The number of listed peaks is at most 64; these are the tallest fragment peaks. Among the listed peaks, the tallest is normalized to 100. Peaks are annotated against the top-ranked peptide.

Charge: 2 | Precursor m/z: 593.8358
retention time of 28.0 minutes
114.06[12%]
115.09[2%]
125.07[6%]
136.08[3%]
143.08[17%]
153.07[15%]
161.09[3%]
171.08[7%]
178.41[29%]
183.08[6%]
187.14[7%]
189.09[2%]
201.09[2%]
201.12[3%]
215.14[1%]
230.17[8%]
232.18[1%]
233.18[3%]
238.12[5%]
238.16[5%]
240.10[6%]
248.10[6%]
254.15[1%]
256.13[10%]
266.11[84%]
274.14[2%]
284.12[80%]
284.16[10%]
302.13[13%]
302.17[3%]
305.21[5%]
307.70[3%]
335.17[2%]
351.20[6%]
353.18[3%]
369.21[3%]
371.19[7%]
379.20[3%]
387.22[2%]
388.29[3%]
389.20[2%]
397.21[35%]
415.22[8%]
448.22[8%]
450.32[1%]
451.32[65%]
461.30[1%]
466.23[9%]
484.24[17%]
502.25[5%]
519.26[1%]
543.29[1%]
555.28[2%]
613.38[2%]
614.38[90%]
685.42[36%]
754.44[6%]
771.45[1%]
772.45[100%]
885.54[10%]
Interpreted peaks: {"114.06": "b(1)", "136.08": "imm Y", "161.09": "int(ST-CO)", "171.08": "int(ST-H2O)", "183.08": "b(2)-H2O", "187.14": "int(TI-CO)", "189.09": "int(ST)", "201.09": "b(2)", "201.12": "int(IS)", "215.14": "int(TI)", "274.14": "a(3)", "284.12": "b(3)-H2O", "284.16": "int(STI-H2O)", "302.13": "b(3)", "302.17": "int(STI)", "305.21": "intact tag", "387.22": "a(4)", "389.20": "int(STIS)", "397.21": "b(4)-H2O", "415.22": "b(4)", "451.32": "y(1)", "484.24": "b(5)-H2O", "502.25": "b(5)", "555.28": "b(6)-H2O", "614.38": "y(2)", "685.42": "y(3)", "754.44": "y(4)-H2O", "772.45": "y(4)", "885.54": "y(5)"}
Possible peptides:
  [Acetyl]-ASTISAYK[TMTpro] [secure, 99%]
Mods: acetylation on the N-terminus and a TMTpro tag on K8
Elemental formula: C47[13C]7H88N10[15N]2O17
Organism: Homo sapiens
Order taken from the database: none

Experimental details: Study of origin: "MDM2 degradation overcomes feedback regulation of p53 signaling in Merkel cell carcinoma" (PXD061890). Species: Homo sapiens. The study tests whether degrading MDM2 (KTX-049, KT-253) activates p53 more potently than inhibiting it (DS-3032) in Merkel cell carcinoma. In this dataset, virus-positive MCC cell lines MKL-1 and WaGa were treated in triplicate with DMSO, KTX-049 or DS-3032 for 1 or 24 h. Their proteomes were profiled by TMT multiplexing, with each run being one fraction of a cell-line plex. The digest was prepared with trypsin. Acquisition: HCD on Orbitrap Fusion Lumos.